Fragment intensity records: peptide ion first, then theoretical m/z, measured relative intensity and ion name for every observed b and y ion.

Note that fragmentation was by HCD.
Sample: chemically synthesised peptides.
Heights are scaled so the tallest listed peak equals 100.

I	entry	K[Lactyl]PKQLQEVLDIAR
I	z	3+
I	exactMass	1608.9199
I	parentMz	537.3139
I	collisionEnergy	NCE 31
Ion m/z;Rel. Int. (%);assignment
175.119;100.0;y(1)
587.351;69.3;y(5)
474.267;64.6;y(4)
359.240;55.5;y(3)
686.420;51.4;y(6)
667.414;42.1;b(5)
815.462;31.9;y(7)
554.330;22.9;b(4)
246.156;19.8;y(2)
343.713;15.3;y(6)²⁺
943.521;9.1;y(8)
924.515;8.8;b(7)
795.472;7.5;b(6)
512.295;7.1;b(8)²⁺
462.761;7.0;b(7)²⁺
277.668;4.8;b(4)²⁺
1056.605;3.8;y(9)
568.837;3.4;b(9)²⁺
294.179;3.3;y(5)²⁺
1023.583;1.0;b(8)
426.271;0.7;b(3)

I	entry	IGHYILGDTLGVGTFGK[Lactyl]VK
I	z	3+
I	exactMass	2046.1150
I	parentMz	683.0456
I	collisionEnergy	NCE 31
Ion m/z;Rel. Int. (%);assignment
503.319;100.0;y(4)
808.456;92.2;y(7)
870.483;91.5;y(16)²⁺
147.113;75.3;y(1)
171.113;57.3;b(2)
964.546;56.2;y(9)
246.181;34.5;y(2)
907.525;30.3;y(8)
584.319;28.1;b(5)
869.452;25.0;b(8)
471.235;23.8;b(4)
376.221;23.4;y(6)²⁺
970.499;22.2;b(9)
446.297;20.6;y(3)
308.172;20.3;b(3)
485.753;19.9;b(9)²⁺
1140.605;19.7;b(11)
542.295;16.5;b(10)²⁺
647.356;15.7;y(12)²⁺
650.387;14.6;y(5)
675.867;14.5;y(13)²⁺
754.425;14.3;b(7)
751.435;13.8;y(6)
697.403;12.1;b(6)
325.697;8.8;y(5)²⁺
901.478;5.0;b(17)²⁺
539.319;4.3;y(10)²⁺
377.716;4.0;b(7)²⁺
570.806;3.3;b(11)²⁺
1296.695;2.1;b(13)
967.523;1.5;y(18)²⁺

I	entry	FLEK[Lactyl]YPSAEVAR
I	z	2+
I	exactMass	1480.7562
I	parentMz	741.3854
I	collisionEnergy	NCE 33
Ion m/z;Rel. Int. (%);assignment
729.389;100.0;y(7)
892.452;43.2;y(8)
175.119;24.0;y(1)
1221.611;23.0;y(10)
1092.568;20.2;y(9)
261.160;18.4;b(2)
590.318;11.0;b(4)
345.224;7.3;y(3)
632.336;6.4;y(6)
390.202;6.3;b(3)
654.330;3.7;b(11)²⁺
446.730;3.0;y(8)²⁺
474.267;2.5;y(4)
365.198;2.5;y(7)²⁺

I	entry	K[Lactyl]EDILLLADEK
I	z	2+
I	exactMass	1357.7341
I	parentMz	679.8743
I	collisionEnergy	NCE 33
Ion m/z;Rel. Int. (%);assignment
445.193;100.0;b(3)
1029.583;96.7;y(9)
462.219;60.3;y(4)
801.472;53.1;y(7)
330.166;52.3;b(2)
575.304;51.4;y(5)
688.388;48.7;y(6)
147.113;37.6;y(1)
276.155;36.4;y(2)
1158.625;32.5;y(10)
391.182;30.0;y(3)
558.277;22.9;b(4)
914.556;21.3;y(8)
671.361;13.2;b(5)
784.445;7.4;b(6)

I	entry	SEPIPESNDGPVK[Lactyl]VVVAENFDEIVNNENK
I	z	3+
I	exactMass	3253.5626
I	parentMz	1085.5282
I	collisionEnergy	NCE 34
Ion m/z;Rel. Int. (%);assignment
314.135;100.0;b(3)
618.284;84.7;y(5)
717.353;68.8;y(6)
427.219;53.6;b(4)
217.082;43.9;b(2)
1222.559;39.1;b(12)
504.241;34.4;y(4)
1074.506;33.8;y(9)
1535.697;33.4;y(13)
261.156;33.3;y(2)
1335.618;29.7;y(11)
1221.575;25.6;y(10)
1464.660;23.5;y(12)
1634.766;23.0;y(14)
830.437;22.8;y(7)
959.479;22.5;y(8)
147.113;18.9;y(1)
768.352;14.7;y(13)²⁺
711.841;14.5;b(13)²⁺
1422.675;13.0;b(13)
1521.743;11.8;b(14)
960.483;11.7;b(18)²⁺
390.198;9.7;y(3)
1733.834;6.7;y(15)

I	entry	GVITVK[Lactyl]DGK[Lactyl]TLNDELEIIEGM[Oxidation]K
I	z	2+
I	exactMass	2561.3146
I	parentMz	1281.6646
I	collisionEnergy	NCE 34
Ion m/z;Rel. Int. (%);assignment
593.296;100.0;y(5)
480.212;91.7;y(4)
371.229;73.1;b(4)
351.170;68.7;y(3)
706.380;43.6;y(6)
835.423;40.5;y(7)
1520.751;39.0;y(13)
270.181;38.9;b(3)
147.113;34.5;y(1)
1306.620;30.5;y(11)
157.097;28.6;b(2)
1192.577;26.6;y(10)
948.507;20.7;y(8)
1077.550;18.3;y(9)
470.297;17.0;b(5)
1419.704;15.9;y(12)
294.148;15.1;y(2)
670.413;11.2;b(6)

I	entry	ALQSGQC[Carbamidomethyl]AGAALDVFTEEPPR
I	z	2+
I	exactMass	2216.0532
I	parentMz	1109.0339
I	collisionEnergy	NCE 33
Ion m/z;Rel. Int. (%);assignment
369.224;100.0;y(3)
1401.701;99.0;y(13)
1273.642;50.2;y(11)
1472.738;41.4;y(14)
974.494;39.8;y(8)
1089.521;37.4;y(9)
1202.605;36.9;y(10)
875.426;36.7;y(7)
175.119;36.5;y(1)
1632.769;35.1;y(15)
728.357;26.0;y(6)
1344.679;17.2;y(12)
498.267;16.8;y(4)
627.310;11.7;y(5)
1904.881;11.4;y(18)
185.128;10.9;b(2)
1817.849;10.8;y(17)
313.187;7.6;b(3)
272.172;6.6;y(2)
1760.827;6.5;y(16)
457.241;5.1;b(5)